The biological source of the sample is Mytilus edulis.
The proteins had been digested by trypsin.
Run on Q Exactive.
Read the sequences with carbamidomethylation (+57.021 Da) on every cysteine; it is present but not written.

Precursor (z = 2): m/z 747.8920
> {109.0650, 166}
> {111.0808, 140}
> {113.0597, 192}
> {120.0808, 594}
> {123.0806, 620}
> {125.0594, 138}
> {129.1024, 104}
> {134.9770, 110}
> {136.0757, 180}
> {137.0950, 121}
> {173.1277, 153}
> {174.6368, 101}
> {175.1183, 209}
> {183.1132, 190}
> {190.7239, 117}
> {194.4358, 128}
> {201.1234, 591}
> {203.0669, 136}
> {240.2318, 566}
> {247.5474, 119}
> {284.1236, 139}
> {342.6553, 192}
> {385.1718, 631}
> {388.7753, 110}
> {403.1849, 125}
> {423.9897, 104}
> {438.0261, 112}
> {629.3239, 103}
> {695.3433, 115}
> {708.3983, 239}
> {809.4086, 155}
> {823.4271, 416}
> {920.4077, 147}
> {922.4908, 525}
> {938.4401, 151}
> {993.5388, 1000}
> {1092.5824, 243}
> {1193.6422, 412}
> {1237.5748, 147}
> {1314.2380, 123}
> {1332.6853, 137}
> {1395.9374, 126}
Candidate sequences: {"DSVTVAVDAVIYSR": "almost certain, 99%"}
Mods: none
Chemical formula: C65H107N17O23
Monoisotopic mass: 1493.7726 Da
Backbone bonds with an ion: 8 of 13
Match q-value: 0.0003
Residues the ladder does not order: D1-S2, A9-S13
Matched peaks:
993.5388  y(9)
385.1718  b(4)-H2O
922.4908  y(8)
823.4271  y(7)
1193.6422  y(11)
708.3983  y(6)
175.1183  y(1)
136.0757  Imm-Y
284.1236  b(3)-H2O
203.0669  b(2)
403.1849  b(4)